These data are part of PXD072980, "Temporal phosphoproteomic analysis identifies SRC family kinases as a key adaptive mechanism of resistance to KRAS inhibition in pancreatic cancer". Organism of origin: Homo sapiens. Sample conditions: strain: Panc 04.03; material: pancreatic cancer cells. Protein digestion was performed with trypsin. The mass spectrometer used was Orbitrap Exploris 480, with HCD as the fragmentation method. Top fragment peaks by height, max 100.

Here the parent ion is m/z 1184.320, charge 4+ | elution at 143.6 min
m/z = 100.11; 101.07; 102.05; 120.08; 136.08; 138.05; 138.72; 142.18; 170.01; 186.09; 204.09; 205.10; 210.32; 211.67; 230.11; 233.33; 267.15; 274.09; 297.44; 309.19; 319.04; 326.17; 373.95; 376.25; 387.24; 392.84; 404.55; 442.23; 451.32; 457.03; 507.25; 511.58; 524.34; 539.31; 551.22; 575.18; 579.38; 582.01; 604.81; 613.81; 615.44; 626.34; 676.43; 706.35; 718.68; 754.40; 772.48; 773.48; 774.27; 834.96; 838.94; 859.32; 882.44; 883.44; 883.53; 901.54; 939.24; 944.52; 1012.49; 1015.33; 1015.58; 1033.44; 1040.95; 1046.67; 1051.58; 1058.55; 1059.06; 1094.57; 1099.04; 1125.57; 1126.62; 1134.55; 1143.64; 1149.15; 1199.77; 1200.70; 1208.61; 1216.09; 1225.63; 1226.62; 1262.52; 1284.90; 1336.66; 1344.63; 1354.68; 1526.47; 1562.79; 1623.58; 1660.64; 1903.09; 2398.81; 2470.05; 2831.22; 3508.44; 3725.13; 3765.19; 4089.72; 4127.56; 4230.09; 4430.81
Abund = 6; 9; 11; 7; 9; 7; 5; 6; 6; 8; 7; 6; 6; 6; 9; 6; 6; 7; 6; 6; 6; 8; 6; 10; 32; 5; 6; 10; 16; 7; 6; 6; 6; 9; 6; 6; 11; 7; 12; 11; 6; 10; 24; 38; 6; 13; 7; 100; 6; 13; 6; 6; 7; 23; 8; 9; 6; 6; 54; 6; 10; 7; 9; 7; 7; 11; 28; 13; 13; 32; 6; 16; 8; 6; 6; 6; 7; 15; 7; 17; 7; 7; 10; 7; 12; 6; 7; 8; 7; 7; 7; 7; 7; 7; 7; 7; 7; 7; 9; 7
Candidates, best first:
#1 (tmtpro)-AYSQEEITQGFEETGDTLYAPY(ph)STHFQLQNQPPQK(tmtpro), more likely than not
#2 (tmtpro)-AYSQEEITQGFEETGDTLY(ph)APYSTHFQLQNQPPQK(tmtpro), less likely
Protein match: Retinoic acid-induced protein 3 (GPRC5A, Q8NFJ5)
Protein positions: 299-333
Identified fragments for the leading candidate: Q immonium 101.07, E immonium 102.05, F immonium 120.08, Y immonium 136.08, int(QG) 186.09, int(GF) 205.10, int(TQ) 230.11, b1 376.25, y4^2+ 387.24, y1 451.32, b2 539.31, y2 579.38, b3 626.34, y3 676.43, b4 754.40, y4 773.48, y11^2+ 834.96, y19^3+ 882.44, b5 883.44, y5 901.54, b6 1012.49, y6 1015.58, y15^2+ 1099.04, b7 1125.57, y7-NH3 1126.62, y16^2+ 1134.55, y7 1143.64, b8-H2O 1208.61, y17^2+ 1216.09, b8 1226.62, b9-H2O 1336.66, b9 1354.68